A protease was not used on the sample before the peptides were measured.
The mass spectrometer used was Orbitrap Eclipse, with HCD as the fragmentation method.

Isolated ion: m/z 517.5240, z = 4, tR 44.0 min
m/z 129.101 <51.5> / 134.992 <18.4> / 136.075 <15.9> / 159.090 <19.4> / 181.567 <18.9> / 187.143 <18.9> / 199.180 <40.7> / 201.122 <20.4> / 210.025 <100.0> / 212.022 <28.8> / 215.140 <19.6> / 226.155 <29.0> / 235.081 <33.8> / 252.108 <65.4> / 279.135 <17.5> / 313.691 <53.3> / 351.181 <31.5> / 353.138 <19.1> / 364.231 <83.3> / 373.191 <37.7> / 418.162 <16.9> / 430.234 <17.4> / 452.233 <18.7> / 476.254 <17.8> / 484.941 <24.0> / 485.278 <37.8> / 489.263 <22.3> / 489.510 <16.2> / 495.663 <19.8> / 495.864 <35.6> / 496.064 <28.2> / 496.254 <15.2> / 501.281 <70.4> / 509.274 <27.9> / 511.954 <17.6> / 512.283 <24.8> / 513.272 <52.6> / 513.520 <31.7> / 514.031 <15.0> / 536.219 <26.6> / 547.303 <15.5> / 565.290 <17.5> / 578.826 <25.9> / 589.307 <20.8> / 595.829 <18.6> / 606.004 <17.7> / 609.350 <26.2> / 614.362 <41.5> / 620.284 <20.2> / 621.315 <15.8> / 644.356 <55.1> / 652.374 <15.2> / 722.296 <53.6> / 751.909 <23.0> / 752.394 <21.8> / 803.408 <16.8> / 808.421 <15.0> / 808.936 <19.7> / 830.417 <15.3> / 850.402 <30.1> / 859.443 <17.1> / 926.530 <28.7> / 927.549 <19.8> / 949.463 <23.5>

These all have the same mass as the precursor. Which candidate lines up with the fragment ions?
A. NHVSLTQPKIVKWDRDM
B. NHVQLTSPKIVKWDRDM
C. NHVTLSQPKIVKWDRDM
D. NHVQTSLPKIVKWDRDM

C, namely NHVTLSQPKIVKWDRDM. b and y ions that find a matching peak: 10 for A, 10 for B, 12 for C and 10 for D.

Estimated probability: 99%
Peak annotations: 159.090 imm(W), 235.081 b2-17, 252.108 b2, 351.181 b3, 353.138 y5-17^2, 430.234 b8-18^2, 452.233 b4, 513.272 prec-17^4, 513.520 prec-17^4 M+1, 536.219 y4, 547.303 b5-18, 595.829 y9^2, 606.004 y15^3, 609.350 b11^2, 644.356 y10^2, 722.296 y5, 751.909 y12^2, 808.421 y13^2, 850.402 y6, 859.443 b8-18, 949.463 y7